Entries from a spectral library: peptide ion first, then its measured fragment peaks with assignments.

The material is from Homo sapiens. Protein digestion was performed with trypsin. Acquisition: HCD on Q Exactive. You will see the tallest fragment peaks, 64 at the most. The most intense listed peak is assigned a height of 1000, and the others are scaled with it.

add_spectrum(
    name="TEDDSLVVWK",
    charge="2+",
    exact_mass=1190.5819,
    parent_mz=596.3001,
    peak_list={101.072: 215, 102.055: (114, "Imm-E"), 110.072: 255, 120.081: 424, 127.087: 47, 129.103: (362, "y1-H2O"), 130.087: (157, "y1-NH3"), 136.076: 244, 140.071: 339, 143.118: 47, 147.113: (296, "y1"), 159.078: 45, 159.092: (213, "Imm-W"), 167.083: 45, 168.066: 184, 171.113: 97, 175.120: 216, 181.097: 56, 185.092: 232, 185.165: 48, 187.087: 41, 187.145: 103, 201.124: 199, 203.103: (1000, "a2"), 208.108: 100, 213.087: (61, "b2-H2O"), 213.160: 43, 217.134: 114, 223.156: 46, 228.135: 44, 231.098: (390, "b2"), 245.130: 53, 251.150: 42, 286.155: 46, 288.173: 45, 288.203: 246, 300.083: (55, "internal-DDS-H2O"), 300.194: (49, "internal-SLV"), 310.141: 42, 318.094: (51, "internal-DDS"), 333.193: (498, "y2"), 346.127: (46, "b3"), 411.117: 43, 413.166: 97, 415.221: (45, "internal-DSLV"), 431.181: (148, "internal-DDSL"), 432.261: (311, "y3"), 473.284: 111, 481.256: (50, "y8++"), 512.243: 87, 522.788: 98, 530.248: 227, 531.332: (136, "y4"), 547.321: 124, 586.372: 175, 602.329: 54, 644.414: (41, "y5"), 717.433: 220, 731.444: (41, "y6"), 786.489: 57, 846.474: (271, "y7"), 850.467: 114, 947.515: 301, 961.501: (297, "y8")}
)
Chance of being right: 99%

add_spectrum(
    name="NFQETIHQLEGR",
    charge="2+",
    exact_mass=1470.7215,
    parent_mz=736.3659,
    peak_list={101.071: (384, "Imm-Q"), 110.072: (131, "Imm-H"), 112.113: 255, 120.081: (630, "Imm-F"), 129.103: 311, 130.066: 59, 130.087: 62, 136.076: 813, 143.118: 244, 147.113: 132, 155.082: 73, 158.092: (78, "y1-NH3"), 159.092: 76, 162.090: 60, 171.113: 61, 175.119: (260, "y1"), 181.097: 67, 199.072: 109, 215.138: (63, "internal-TI"), 226.119: 109, 232.141: (422, "y2"), 233.149: 57, 234.124: (734, "a2"), 240.098: (87, "internal-QE-H2O"), 258.108: (84, "internal-QE"), 262.120: (209, "b2"), 275.177: 399, 288.205: 105, 291.997: 62, 293.114: 102, 356.125: 59, 361.187: (115, "y3"), 370.197: (96, "y6++"), 375.167: 64, 390.177: (204, "b3"), 403.161: 103, 474.267: (229, "y4"), 486.249: 72, 585.308: (88, "y5-NH3"), 594.378: 123, 596.811: (111, "y10-H2O++"), 597.304: (130, "y10-NH3++"), 602.331: (373, "y5"), 632.821: 61, 684.344: 106, 693.380: 83, 719.346: 221, 727.861: (210, "p-NH3++"), 739.389: (1000, "y6"), 796.465: 60, 809.477: 70, 852.471: (371, "y7"), 932.443: 64, 937.487: 58, 949.526: 88, 953.528: (560, "y8"), 954.513: 213, 977.548: 85, 1082.568: (451, "y9"), 1083.554: 95, 1092.517: 71, 1168.500: 96, 1193.582: (65, "y10-NH3"), 1210.620: (313, "y10")}
)
Chance of being right: 99%

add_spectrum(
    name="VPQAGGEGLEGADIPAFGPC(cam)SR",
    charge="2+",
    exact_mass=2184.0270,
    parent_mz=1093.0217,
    peak_list={101.072: (100, "Imm-Q"), 115.087: 26, 120.081: (18, "Imm-F"), 169.134: (94, "a2"), 175.119: (52, "y1"), 197.129: (66, "b2"), 226.119: (193, "internal-PQ"), 297.157: (139, "internal-PQA"), 307.178: (52, "b3-H2O"), 325.186: (84, "b3"), 335.173: 24, 354.177: (38, "internal-PQAG"), 361.212: 21, 368.231: (46, "a4"), 396.227: (101, "b4"), 411.199: (21, "internal-PQAGG"), 453.245: (46, "b5"), 456.315: 18, 483.186: 25, 512.248: 21, 519.238: (82, "y4"), 540.244: (87, "internal-PQAGGE"), 559.232: (19, "y5-NH3"), 576.258: (342, "y5"), 611.317: (20, "a7"), 614.276: 22, 637.278: 51, 639.310: (70, "b7"), 696.331: (26, "b8"), 710.347: 60, 723.327: (145, "y6"), 759.376: 18, 781.424: (24, "a9"), 794.362: (67, "y7"), 809.411: (72, "b9"), 835.944: 21, 839.385: 52, 857.364: 25, 865.415: 25, 874.390: (48, "y8-NH3"), 889.452: 17, 891.240: 28, 891.416: (1000, "y8"), 938.454: (49, "b10"), 974.498: 23, 1004.503: (326, "y9"), 1034.480: (24, "y21-H2O++"), 1043.491: (190, "y21++"), 1049.551: 20, 1082.474: 56, 1084.528: (20, "p-NH3++"), 1119.532: (106, "y10"), 1181.556: (92, "b13"), 1190.567: (50, "y11"), 1195.549: 37, 1247.592: (221, "y12"), 1294.633: (71, "b14"), 1329.657: 49, 1376.640: (186, "y13"), 1489.703: (48, "y14"), 1546.736: (100, "y15"), 1732.776: (24, "y17"), 1789.806: (65, "y18"), 1860.865: (60, "y19")}
)
Chance of being right: 99%

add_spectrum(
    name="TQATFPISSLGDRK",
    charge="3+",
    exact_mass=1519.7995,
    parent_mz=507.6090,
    peak_list={101.072: (80, "Imm-Q"), 102.055: 77, 110.072: 147, 117.119: 71, 119.082: 791, 120.082: (988, "Imm-F"), 129.103: (502, "y1-H2O"), 136.076: 386, 157.097: 105, 158.093: 89, 159.092: 161, 175.119: 170, 183.149: (617, "internal-PI-CO"), 185.093: 96, 187.089: 81, 195.077: 153, 211.144: (111, "internal-PI"), 213.088: (184, "b2-NH3"), 221.129: 157, 230.114: (585, "b2"), 244.167: 168, 245.125: 101, 272.171: 452, 276.166: 153, 285.501: 94, 303.214: (102, "y2"), 338.189: (84, "y6++"), 347.169: 87, 384.183: (92, "b4-H2O"), 457.710: 175, 475.262: (303, "y4"), 486.776: (596, "y9++"), 531.259: (275, "b5-H2O"), 560.313: (114, "y10++"), 588.341: (102, "y5"), 634.315: 103, 675.377: (310, "y6"), 702.333: 145, 762.412: (1000, "y7"), 817.353: 175, 840.757: 91, 875.501: (139, "y8"), 972.552: (568, "y9")}
)
Chance of being right: 99%

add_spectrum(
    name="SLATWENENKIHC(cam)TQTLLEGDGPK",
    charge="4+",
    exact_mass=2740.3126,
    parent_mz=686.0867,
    peak_list={100.077: 27, 102.056: (18, "Imm-E"), 110.072: (46, "Imm-H"), 127.087: (22, "internal-GP-CO"), 128.107: 44, 129.066: 20, 129.103: (55, "y1-H2O"), 130.065: 38, 132.081: 30, 145.098: (34, "internal-AT-CO"), 147.113: (29, "y1"), 155.082: (27, "internal-GP"), 159.092: (230, "Imm-W"), 170.061: 17, 173.094: (41, "internal-AT"), 173.129: (1000, "a2"), 187.087: 26, 201.124: (309, "b2"), 215.139: (24, "internal-TL"), 216.101: (18, "internal-EN-CO"), 226.156: (22, "y2-H2O"), 244.095: (21, "internal-EN"), 244.166: (61, "y2"), 260.140: (68, "internal-TW-CO"), 272.161: (51, "b3"), 288.135: (63, "internal-TW"), 299.103: 20, 301.188: (266, "y3"), 316.130: (38, "internal-WE"), 341.162: 44, 373.210: (19, "b4"), 473.238: (118, "y5"), 584.269: (48, "y6-H2O"), 602.279: (191, "y6"), 697.349: (18, "y7-H2O"), 715.365: (260, "y7"), 728.353: (52, "y13++"), 752.410: 45, 762.341: 21, 784.716: 26, 785.029: 25, 790.379: (18, "y20+++"), 790.711: (38, "y20+++ isotope"), 818.392: 19, 828.450: (71, "y8"), 837.449: 17, 847.746: (27, "y22+++"), 905.964: (24, "y16++"), 906.462: (29, "y16++ isotope"), 929.495: (74, "y9"), 948.443: (22, "b16-H2O++"), 970.482: (17, "y17++"), 1018.996: (24, "y18-NH3++"), 1027.508: (39, "y18++"), 1057.549: (30, "y10"), 1083.020: (28, "y19-H2O++"), 1083.524: (53, "y19-NH3++"), 1084.012: 33, 1092.026: (35, "y19++"), 1092.525: (52, "y19++ isotope"), 1158.607: (36, "y11"), 1318.642: (25, "y12"), 1455.708: (31, "y13"), 1456.692: 18}
)
Chance of being right: 99%